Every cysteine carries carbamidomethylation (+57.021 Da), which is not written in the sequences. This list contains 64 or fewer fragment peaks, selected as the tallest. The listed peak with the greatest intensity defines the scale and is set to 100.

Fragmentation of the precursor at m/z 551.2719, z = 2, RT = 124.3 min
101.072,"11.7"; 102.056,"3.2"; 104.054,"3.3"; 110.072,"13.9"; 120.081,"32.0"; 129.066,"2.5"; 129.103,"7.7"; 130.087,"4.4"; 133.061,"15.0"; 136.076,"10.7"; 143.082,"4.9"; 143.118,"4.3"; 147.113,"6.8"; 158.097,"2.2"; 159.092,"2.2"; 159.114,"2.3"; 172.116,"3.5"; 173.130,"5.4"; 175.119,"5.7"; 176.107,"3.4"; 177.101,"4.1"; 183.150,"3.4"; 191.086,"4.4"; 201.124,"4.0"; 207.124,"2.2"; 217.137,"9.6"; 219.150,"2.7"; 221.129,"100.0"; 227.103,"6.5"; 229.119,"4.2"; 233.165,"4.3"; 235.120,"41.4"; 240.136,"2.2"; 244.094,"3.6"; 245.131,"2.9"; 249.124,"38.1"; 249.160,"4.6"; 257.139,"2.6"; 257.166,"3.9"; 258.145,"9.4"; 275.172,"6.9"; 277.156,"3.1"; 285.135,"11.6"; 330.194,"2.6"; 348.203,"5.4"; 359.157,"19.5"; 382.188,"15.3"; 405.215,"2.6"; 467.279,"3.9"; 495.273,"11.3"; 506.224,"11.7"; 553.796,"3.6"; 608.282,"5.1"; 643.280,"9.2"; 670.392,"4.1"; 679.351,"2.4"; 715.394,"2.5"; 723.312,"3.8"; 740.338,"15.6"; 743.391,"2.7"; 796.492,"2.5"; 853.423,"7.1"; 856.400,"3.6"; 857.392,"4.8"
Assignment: TFLPHFPEN
Confidence: secure, 99%
Lower-ranked matches: none found
Mods: none | Calculated mass: 1100.5291 Da | Precursor mass error: +0.1 ppm | Matched intensity: 68% | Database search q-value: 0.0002 | Measured neutral mass: 1100.529 Da | Peptide ends: one end was not made by the enzyme | Order taken from the database: T1-F2, P7-E8
Identified fragments: 133.061 (y1); 359.157 (y3); 506.224 (y4); 643.280 (y5); 740.338 (y6); 853.423 (y7); 249.124 (b2); 743.391 (b6); 244.094 (y2-H2O); 723.312 (y6-NH3); 221.129 (a2); 715.394 (a6); 207.124 (PH-CO internal); 227.103 (PE internal); 235.120 (PH internal); 245.131 (FP internal); 257.139 (HF-CO internal); 285.135 (HF internal); 348.203 (LPH internal); 382.188 (PHF internal); 495.273 (FLPH internal); 608.282 (PHFPE internal); 102.056 (imm. E); 110.072 (imm. H); 120.081 (imm. F)

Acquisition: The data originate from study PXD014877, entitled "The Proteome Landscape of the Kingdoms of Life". The sample: organism: Gallus gallus; fraction: high-pH fraction 7. The digestion used trypsin. How were the spectra acquired? On Q Exactive, using HCD.